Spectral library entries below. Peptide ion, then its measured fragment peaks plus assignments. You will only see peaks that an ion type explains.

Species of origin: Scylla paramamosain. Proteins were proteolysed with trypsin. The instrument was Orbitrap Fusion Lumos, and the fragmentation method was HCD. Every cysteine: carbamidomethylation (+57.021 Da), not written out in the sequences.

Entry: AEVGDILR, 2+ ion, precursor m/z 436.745
102.055/35 <Imm-E>,
112.087/4 <Imm-R-NH3>,
158.092/9 <y(1)-NH3>,
173.092/100 <a(2)>,
175.119/58 <y(1)>,
199.180/7 <int. IL-CO>,
201.087/60 <b(2)>,
227.175/4 <int. IL>,
271.177/21 <y(2)-NH3>,
272.124/22 <int. VGD>,
286.140/17 <int. EVG>,
288.203/13 <y(2)>,
384.261/5 <y(3)-NH3>,
385.208/6 <int. VGDI>,
401.287/71 <y(3)>,
499.287/4 <y(4)-NH3>,
516.314/13 <y(4)>,
556.309/4 <y(5)-NH3>,
573.335/91 <y(5)>,
672.404/80 <y(6)>,
783.436/5 <y(7)-H2O>,
801.446/6 <y(7)>
Conf.: very high, 99%

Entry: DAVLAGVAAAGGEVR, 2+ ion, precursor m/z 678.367
158.092/11 <y(1)-NH3>,
159.076/18 <a(2)>,
175.119/60 <y(1)>,
185.128/11 <int. LA>,
187.071/63 <b(2)>,
228.134/12 <int. AGV>,
242.150/11 <int. LAG>,
244.093/11 <int. GGE>,
257.161/11 <y(2)-NH3>,
258.145/17 <a(3)>,
274.187/28 <y(2)>,
286.140/69 <b(3)>,
517.272/24 <y(5)>,
588.309/18 <y(6)>,
659.346/30 <y(7)>,
730.383/70 <y(8)>,
829.451/16 <y(9)>,
886.473/100 <y(10)>,
957.510/73 <y(11)>,
1070.596/33 <y(12)>
Conf.: very high, 99%